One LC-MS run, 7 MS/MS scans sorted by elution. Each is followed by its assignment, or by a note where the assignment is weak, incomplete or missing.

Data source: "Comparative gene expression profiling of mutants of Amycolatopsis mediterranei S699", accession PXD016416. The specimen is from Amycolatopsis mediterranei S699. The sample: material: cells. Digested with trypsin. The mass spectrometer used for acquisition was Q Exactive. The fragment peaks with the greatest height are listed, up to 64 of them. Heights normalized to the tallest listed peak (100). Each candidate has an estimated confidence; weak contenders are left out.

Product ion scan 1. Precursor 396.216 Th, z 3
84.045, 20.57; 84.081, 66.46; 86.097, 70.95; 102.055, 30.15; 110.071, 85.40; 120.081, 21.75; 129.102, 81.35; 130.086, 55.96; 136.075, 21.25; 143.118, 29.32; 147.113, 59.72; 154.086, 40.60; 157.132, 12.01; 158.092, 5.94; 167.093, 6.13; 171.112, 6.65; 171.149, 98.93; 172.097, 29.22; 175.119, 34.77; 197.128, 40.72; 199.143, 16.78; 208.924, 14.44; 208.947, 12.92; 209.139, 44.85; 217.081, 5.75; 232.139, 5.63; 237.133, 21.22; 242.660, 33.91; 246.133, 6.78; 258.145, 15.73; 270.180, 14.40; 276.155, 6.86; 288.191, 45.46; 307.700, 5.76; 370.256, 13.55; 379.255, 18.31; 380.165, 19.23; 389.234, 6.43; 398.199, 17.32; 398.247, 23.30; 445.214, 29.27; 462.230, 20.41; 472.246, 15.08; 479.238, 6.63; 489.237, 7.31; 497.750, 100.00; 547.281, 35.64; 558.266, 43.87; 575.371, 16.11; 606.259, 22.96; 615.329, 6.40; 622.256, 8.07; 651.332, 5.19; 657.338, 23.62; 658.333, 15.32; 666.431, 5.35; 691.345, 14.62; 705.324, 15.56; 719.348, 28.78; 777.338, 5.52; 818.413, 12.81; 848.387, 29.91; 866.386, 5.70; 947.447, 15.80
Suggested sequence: unidentified

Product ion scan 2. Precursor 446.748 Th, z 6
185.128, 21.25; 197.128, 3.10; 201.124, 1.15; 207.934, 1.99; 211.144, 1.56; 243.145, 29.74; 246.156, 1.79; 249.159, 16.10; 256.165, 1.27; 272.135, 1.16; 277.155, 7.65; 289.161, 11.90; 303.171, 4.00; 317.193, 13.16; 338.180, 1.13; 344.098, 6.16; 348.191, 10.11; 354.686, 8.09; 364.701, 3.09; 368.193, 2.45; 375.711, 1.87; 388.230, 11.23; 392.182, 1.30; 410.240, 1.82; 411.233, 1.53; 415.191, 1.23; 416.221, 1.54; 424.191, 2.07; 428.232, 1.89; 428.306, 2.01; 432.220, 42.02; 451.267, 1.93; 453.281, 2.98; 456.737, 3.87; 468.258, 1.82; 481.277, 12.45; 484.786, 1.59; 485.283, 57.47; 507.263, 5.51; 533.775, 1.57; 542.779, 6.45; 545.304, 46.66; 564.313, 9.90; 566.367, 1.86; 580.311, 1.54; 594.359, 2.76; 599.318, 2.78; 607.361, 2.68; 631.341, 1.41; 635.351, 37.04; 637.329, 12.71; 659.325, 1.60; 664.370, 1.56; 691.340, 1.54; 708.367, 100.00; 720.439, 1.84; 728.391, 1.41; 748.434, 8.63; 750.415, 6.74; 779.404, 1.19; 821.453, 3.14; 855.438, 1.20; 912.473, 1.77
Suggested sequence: no peptide assigned
Seems to contain ions of: ALYLDAAR [z=2] - b2 185.128, y2 246.156, y3 317.193, b3 348.191, y4 432.220, y5 545.304, y6 708.367, y7 821.453

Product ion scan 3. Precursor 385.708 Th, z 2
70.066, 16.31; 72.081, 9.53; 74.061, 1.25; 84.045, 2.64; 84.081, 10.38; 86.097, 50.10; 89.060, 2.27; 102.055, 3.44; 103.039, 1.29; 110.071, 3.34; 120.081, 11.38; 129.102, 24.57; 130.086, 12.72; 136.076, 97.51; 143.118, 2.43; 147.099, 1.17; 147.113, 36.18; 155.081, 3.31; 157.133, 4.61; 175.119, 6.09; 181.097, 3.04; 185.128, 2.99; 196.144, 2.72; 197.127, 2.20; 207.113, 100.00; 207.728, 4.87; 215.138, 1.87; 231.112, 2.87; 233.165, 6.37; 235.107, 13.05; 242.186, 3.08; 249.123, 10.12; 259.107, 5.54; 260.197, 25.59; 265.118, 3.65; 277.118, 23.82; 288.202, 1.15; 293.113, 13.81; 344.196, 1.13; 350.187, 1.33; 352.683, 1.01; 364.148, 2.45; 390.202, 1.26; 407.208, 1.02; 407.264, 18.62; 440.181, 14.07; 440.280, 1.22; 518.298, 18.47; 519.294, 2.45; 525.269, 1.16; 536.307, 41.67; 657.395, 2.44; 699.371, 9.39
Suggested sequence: no confident match

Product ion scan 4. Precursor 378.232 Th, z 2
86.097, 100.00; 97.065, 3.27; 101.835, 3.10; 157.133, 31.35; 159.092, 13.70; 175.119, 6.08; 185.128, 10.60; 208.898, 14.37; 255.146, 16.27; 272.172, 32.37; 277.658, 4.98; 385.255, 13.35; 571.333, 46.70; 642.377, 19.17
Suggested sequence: LGKQGPR
Reliability: moderate
Peak annotations:
86.097, 100.00 = immonium L/I; 97.065, 3.27 = ?; 101.835, 3.10 = ?; 157.133, 31.35 = ?; 159.092, 13.70 = ?; 175.119, 6.08 = y1; 185.128, 10.60 = ?; 208.898, 14.37 = ?; 255.146, 16.27 = y2-17; 272.172, 32.37 = y2; 277.658, 4.98 = ?; 385.255, 13.35 = ?; 571.333, 46.70 = ?; 642.377, 19.17 = y6

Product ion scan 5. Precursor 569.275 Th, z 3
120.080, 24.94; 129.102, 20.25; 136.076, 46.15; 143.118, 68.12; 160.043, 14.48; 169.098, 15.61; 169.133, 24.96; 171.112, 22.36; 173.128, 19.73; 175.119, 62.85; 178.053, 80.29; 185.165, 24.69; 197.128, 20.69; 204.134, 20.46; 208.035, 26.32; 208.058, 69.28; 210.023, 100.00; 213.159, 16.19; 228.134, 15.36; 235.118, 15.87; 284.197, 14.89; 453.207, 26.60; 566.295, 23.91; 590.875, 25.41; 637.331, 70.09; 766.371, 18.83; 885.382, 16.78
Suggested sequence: unassigned

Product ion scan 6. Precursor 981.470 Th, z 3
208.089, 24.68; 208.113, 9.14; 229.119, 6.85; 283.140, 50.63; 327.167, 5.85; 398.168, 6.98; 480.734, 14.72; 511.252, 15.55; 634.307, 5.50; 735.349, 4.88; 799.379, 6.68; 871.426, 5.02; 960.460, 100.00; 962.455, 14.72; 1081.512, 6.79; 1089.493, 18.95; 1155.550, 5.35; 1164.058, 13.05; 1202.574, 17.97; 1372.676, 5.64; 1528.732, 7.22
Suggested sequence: no confident match

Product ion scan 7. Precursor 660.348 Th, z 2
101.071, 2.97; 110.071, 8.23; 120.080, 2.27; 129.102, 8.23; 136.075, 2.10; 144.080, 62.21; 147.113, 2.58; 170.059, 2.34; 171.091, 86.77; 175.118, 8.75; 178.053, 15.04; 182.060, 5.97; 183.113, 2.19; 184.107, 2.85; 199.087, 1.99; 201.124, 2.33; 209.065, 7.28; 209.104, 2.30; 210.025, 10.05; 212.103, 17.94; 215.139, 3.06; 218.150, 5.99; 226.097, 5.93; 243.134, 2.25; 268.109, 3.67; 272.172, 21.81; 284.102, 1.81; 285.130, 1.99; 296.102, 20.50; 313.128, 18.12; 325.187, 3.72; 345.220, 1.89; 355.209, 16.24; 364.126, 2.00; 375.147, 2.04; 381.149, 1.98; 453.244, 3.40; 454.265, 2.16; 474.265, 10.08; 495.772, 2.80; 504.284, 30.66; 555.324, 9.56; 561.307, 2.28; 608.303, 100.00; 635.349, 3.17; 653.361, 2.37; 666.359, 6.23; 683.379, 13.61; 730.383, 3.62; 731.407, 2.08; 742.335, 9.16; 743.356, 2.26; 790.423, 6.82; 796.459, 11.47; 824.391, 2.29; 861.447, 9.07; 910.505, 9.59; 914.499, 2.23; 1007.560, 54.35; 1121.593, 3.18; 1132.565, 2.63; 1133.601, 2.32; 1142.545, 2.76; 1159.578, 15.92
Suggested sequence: none found